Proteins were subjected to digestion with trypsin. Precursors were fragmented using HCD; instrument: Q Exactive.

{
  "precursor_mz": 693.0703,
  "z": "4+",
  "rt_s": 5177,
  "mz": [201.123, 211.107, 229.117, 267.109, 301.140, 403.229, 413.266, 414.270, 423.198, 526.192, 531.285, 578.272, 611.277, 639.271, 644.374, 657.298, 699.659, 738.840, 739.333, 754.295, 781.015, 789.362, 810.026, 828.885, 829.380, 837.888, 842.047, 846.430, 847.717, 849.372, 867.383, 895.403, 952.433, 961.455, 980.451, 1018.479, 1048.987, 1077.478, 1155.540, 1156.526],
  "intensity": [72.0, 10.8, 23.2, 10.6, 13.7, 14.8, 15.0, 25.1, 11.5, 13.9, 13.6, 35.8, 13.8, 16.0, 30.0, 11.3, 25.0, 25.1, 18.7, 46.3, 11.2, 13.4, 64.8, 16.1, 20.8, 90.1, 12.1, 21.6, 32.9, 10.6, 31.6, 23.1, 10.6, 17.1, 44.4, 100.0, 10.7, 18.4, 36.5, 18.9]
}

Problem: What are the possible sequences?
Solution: EVISDEHGIDPTGTYHGDSDLQLDR 99%

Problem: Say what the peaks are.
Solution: 403.229 y3 +LDR; 531.285 y4 +Q; 644.374 y5 +L; 846.430 y7 +SD; 961.455 y8 +D; 1018.479 y9 +G; 1155.540 y10 +H; 578.272 y10++; 738.840 y13++ +GTY; 789.362 y14++ +T; 837.888 y15++ +P; 895.403 y16++ +D; 1048.987 y19++ +HGI; 699.659 y19+++; 781.015 y21+++ +DE; 810.026 y22+++ +S; 847.717 y23+++ +I; 229.117 b2 +EV; 867.383 b8; 828.885 y15-H2O++; 829.380 y15-NH3++; 211.107 b2-H2O; 849.372 b8-H2O; 1077.478 b10-H2O; 201.123 a2; 267.109 int(EH); 423.198 int(HGID); 657.298 int(PTGTYH)

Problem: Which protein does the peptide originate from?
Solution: Tubulin beta chain (TUBB, P07437), residues 22 to 46.

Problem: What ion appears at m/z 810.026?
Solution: m/z 810.026 is labelled y22+++, which refers to the last 22 residues (SDEHGIDPTGTYHGDSDLQLDR), charge 3+.